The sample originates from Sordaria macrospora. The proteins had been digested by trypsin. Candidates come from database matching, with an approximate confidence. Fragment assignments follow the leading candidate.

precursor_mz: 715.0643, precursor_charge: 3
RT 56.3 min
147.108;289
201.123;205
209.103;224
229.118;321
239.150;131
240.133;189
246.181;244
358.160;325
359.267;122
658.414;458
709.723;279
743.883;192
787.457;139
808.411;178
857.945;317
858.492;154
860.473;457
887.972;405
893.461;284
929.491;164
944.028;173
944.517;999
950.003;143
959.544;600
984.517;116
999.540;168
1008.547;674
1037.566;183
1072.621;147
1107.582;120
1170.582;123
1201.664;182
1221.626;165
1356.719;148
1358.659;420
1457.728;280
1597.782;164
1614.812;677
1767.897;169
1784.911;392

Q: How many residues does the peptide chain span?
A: Its length is 19 residues.

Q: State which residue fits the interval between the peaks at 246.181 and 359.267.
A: Gap: 113.086 | Match: leucine or isoleucine (L/I) | Residue mass: 113.084

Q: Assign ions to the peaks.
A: y2 at 246.181, y3 at 359.267, y6 at 658.414, y7 at 787.457, y8 at 858.492, y9 at 959.544, y17++ at 944.028, b9 at 1037.566, b12 at 1356.719, b14 at 1614.812, b16 at 1784.911, y18-NH3++ at 999.540, b2-H2O at 239.150, b2-NH3 at 240.133, b14-NH3 at 1597.782, b16-NH3 at 1767.897

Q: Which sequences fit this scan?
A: KQLGDRLPEFTAEEVALVK
Probability correct: 0.99
Another precursor seems to contribute: VEEIVSDPTLSLK/2 at m/z 715.39, with b2 at 229.118, b3 at 358.160, y8 at 860.473, y10 at 1072.621, b11 at 1170.582, y11 at 1201.664